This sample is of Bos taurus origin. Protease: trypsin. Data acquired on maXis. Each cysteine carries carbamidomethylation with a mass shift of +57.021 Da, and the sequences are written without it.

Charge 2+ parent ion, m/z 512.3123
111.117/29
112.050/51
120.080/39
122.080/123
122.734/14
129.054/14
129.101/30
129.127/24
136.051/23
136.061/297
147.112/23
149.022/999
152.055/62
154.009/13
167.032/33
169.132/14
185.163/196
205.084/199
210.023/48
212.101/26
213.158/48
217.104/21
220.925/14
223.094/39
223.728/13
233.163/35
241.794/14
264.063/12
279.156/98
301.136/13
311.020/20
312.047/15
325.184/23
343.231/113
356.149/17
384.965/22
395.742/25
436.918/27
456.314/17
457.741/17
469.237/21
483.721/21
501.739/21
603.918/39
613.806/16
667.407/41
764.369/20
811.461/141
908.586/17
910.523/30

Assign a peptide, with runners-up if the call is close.
IVGSPNIPVK, probability 99%

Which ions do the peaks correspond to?
* 147.11 = y1
* 343.23 = y3
* 456.31 = y4
* 667.41 = y6
* 811.46 = y8
* 910.52 = y9
* 213.16 = b2
* 129.10 = y1-H2O
* 185.16 = a2